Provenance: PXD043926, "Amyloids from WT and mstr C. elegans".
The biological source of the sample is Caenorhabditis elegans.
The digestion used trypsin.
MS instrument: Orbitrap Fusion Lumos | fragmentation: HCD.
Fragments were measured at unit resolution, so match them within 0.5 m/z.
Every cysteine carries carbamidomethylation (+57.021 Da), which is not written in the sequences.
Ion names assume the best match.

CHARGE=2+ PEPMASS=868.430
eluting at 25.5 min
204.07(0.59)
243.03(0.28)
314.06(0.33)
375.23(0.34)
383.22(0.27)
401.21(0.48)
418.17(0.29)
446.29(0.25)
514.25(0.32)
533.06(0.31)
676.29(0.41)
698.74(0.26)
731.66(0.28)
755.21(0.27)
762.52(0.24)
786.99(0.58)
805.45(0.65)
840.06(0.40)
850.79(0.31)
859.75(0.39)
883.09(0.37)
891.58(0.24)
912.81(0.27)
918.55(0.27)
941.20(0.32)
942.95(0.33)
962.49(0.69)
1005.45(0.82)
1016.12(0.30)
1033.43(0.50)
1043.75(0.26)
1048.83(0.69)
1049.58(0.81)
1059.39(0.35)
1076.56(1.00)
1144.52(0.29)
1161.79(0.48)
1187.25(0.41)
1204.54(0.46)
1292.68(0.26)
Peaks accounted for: [(204.07, "y2+"), (314.06, "b3+"), (375.23, "y3+"), (383.22, "b4-H2O+"), (401.21, "b4+"), (446.29, "y4+"), (514.25, "b5-H2O+"), (676.29, "y6+"), (805.45, "y7+"), (859.75, "precursor-H2O++"), (918.55, "y8+"), (1005.45, "y9+"), (1076.56, "y10+"), (1144.52, "b11-NH3+"), (1204.54, "y11+")]
Peptide matches: {"ALESMQASLETEAK[+43.0058]GK": "90%"}
Modified residues: carbamylation on K14 | Monoisotopic mass: 1734.8458 Da | Intensity explained: 42% | Bond coverage: 11 of 15 | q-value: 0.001 | Protein: Myosin-4 (unc-54, P02566) | Residues: 1602-1617 | Organism: Caenorhabditis elegans | Observed mass: 1734.845 Da